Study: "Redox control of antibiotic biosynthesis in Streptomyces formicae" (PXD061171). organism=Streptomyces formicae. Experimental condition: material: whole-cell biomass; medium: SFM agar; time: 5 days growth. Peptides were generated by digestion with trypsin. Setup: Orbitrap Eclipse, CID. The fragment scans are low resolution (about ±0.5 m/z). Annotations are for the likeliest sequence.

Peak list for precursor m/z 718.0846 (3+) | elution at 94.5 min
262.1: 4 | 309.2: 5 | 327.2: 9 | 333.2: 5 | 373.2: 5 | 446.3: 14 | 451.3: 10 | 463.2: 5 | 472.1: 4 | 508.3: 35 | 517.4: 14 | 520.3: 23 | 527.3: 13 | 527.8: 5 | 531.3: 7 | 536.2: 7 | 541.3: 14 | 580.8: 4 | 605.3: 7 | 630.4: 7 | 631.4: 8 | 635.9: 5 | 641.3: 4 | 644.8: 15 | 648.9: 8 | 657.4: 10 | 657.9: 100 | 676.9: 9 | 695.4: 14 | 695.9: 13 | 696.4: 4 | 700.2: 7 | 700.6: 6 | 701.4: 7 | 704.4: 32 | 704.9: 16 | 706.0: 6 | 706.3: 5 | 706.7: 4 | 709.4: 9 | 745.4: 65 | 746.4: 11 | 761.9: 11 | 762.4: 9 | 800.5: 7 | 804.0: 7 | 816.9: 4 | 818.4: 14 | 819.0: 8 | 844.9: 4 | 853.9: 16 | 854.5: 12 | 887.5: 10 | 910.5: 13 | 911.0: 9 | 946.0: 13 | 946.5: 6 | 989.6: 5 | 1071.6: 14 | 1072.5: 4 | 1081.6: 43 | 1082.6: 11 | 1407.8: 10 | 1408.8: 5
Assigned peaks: {"745.4": "b4", "1081.6": "y11", "704.4": "y14++", "520.3": "b2", "853.9": "b14++", "818.4": "b13++", "695.4": "y14-H2O++", "517.4": "y5", "446.3": "y4", "541.3": "y11++", "1071.6": "b7", "910.5": "b15++", "946.0": "b16++", "1082.6": "y11 13C", "746.4": "b4 13C", "761.9": "b12++", "1407.8": "y14", "676.9": "b10++", "800.5": "y8", "701.4": "y7", "605.3": "y12++", "630.4": "y6", "989.6": "b17++", "333.2": "y3", "1408.8": "y14 13C", "844.9": "b14-H2O++", "641.3": "b9++", "816.9": "y16++", "262.1": "y2", "1072.5": "b7 13C"}
Peptide call: (+304.21)-SQPQPTQPLAVALALASR (99%)
Mods: a TMTpro tag on the N-terminus
Theoretical neutral mass: 2151.2336 Da
Mass error: -0.8 ppm
Cleavages seen: 13 of 17
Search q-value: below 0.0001
Protein: DNA primase/polymerase bifunctional N-terminal domain-containing protein (KY5_2581, A0A291Q7B5)
Species: Streptomyces formicae
Neutral mass: 2151.232 Da